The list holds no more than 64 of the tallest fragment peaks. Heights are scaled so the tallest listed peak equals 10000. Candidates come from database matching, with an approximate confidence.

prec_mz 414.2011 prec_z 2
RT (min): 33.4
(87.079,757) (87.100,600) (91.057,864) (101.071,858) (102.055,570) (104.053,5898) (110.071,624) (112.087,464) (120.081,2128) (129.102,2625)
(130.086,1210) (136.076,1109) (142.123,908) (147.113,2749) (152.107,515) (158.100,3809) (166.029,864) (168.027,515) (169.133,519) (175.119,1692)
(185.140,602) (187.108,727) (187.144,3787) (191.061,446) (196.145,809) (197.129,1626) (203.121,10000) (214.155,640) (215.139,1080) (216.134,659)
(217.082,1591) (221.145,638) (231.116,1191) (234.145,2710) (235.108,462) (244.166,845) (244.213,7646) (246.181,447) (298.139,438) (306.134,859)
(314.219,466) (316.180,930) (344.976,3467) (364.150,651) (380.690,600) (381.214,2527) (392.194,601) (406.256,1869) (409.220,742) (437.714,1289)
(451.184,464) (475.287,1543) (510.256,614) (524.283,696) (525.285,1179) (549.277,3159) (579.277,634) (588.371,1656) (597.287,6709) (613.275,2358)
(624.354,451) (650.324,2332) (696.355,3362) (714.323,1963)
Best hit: MVSEFSK
Confidence: confident, 99%
Mods: none
Molecular formula: C36H58N8O12S
Error: -2.2 ppm
Explained intensity: 42%
Protein match: UDP-glucose:glycoprotein glucosyltransferase, putative (EHI_015280, C4M0W6)
Observed mass: 826.388 Da
Peak annotations: 147.113 y1 +K; 234.145 y2 +S; 381.214 y3 +F; 510.256 y4 +E; 597.287 y5 +S; 696.355 y6 +V; 231.116 b2 +MV; 129.102 y1-H2O; 130.086 y1-NH3; 216.134 y2-H2O; 579.277 y5-H2O; 203.121 a2; 364.150 internal-SEF; 451.184 internal-SEFS; 102.055 imm(E); 104.053 imm(M); 120.081 imm(F)

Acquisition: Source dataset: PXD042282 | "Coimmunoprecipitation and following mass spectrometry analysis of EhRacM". Organism of origin: Entamoeba histolytica HM-1:IMSS. Conditions of this sample: strain: HM-1:IMSS; material: trophozoites; genotype: empty vector (pEhEx-HA mock); treatment: DSP crosslinking; medium: BIS medium; extract: anti-HA co-immunoprecipitation eluate. Cleavage enzyme: trypsin. Spectra from Orbitrap Fusion Lumos.